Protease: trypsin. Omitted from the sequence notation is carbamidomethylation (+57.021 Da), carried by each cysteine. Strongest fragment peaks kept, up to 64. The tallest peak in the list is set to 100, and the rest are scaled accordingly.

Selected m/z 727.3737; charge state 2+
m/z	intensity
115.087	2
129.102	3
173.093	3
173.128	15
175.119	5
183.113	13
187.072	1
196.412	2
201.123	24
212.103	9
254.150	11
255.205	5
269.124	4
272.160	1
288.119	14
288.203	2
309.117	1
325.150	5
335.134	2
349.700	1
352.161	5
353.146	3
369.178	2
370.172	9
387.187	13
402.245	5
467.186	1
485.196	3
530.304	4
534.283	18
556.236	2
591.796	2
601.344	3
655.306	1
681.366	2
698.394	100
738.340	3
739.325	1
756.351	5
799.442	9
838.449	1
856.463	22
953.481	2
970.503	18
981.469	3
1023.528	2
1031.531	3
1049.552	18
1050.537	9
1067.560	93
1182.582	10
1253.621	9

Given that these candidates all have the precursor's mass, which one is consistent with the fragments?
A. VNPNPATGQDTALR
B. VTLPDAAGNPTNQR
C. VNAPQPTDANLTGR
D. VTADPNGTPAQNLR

Candidate D: VTADPNGTPAQNLR.

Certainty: 0.99
Annotation:
173.093  TA internal
173.128  a2
175.119  y1
183.113  b2-H2O
187.072  AD internal
201.123  b2
212.103  PN internal
254.150  b3-H2O
269.124  PNG internal
272.160  b3
288.119  TAD internal
288.203  y2
369.178  b4-H2O
370.172  PNGT internal
387.187  b4
402.245  y3
530.304  y4
534.283  y10^2+
591.796  y11^2+
601.344  y5
655.306  b7
681.366  y6-NH3
698.394  y6
738.340  b8-H2O
739.325  b8-NH3
756.351  b8
799.442  y7
838.449  y8-H2O
856.463  y8
953.481  y9-NH3
970.503  y9
1049.552  y10-H2O
1050.537  y10-NH3
1067.560  y10
1182.582  y11
1253.621  y12